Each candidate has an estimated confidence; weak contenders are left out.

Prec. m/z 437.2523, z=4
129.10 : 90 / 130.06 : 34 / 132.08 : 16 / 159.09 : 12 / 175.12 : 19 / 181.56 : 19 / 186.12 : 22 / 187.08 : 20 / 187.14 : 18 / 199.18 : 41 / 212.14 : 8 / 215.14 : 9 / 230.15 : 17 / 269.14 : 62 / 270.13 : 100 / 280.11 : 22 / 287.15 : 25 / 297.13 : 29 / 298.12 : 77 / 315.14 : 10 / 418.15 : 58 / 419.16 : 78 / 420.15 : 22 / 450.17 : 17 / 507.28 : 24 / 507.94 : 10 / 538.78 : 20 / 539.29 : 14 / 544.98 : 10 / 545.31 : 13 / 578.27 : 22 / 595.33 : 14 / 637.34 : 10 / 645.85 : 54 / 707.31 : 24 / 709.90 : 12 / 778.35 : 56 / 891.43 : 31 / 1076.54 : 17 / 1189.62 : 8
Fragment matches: 175.12 y1 | 450.17 y3 | 578.27 y4 | 707.31 y5 | 778.35 y6 | 891.43 y7 | 1076.54 y9 | 538.78 y9^2+ | 1189.62 y10 | 595.33 y10^2+ | 645.85 y11^2+ | 709.90 y12^2+ | 507.28 y13^3+ | 544.98 y14^3+ | 637.34 y11-NH3^2+ | 199.18 a2
Ranking: {"LITKTLGKIAEKC(cam)DR": "firm, 99%"}
PTMs: carbamidomethylation on C13
Precursor error: -3.9 ppm
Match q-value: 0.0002
Protein: Secretoglobin family 1D member 1 (SCGB1D1, O95968)
Taxon: Homo sapiens
Neutral mass: 1744.980 Da
Stretches of unproven order: G7-K8, C13-D14

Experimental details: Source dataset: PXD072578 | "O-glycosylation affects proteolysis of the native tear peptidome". The sample derives from Homo sapiens. Sample details: material: tear fluid; extract: endogenous peptides (10 kDa filtrate). Take into account that no protease digestion was applied to these peptides. The instrument was Orbitrap Eclipse, and the fragmentation method was HCD.